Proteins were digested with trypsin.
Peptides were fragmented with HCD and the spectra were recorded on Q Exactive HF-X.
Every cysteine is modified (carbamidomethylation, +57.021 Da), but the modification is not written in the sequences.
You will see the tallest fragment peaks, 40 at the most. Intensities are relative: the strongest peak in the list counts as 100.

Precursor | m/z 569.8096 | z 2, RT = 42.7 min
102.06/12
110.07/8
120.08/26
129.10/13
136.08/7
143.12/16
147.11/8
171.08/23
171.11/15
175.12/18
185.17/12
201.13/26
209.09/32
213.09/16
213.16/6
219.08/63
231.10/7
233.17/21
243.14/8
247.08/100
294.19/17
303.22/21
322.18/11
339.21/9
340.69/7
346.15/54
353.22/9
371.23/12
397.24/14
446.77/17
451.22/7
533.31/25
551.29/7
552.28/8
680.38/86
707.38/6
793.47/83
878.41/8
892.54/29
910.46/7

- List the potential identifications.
  DMVIFTEKR
Confidence in the match: 99%

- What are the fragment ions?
  E immonium 102.06, F immonium 120.08, y1 175.12, int VI-CO 185.17, int VI 213.16, a2 219.08, b2 247.08, y2 303.22, y5(2+) 340.69, b3 346.15, y6(2+) 397.24, y7(2+) 446.77, y4 533.31, y5 680.38, y6 793.47, y7 892.54

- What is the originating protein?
  PH domain-containing protein (RAK27_10645, A0AAW9K052, Carnobacterium maltaromaticum), residues 42 to 50.

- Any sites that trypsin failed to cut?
  Missed after K8; count 1.

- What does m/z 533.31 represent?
  At m/z 533.31: y4, corresponding to the last 4 residues (TEKR), charge 1+.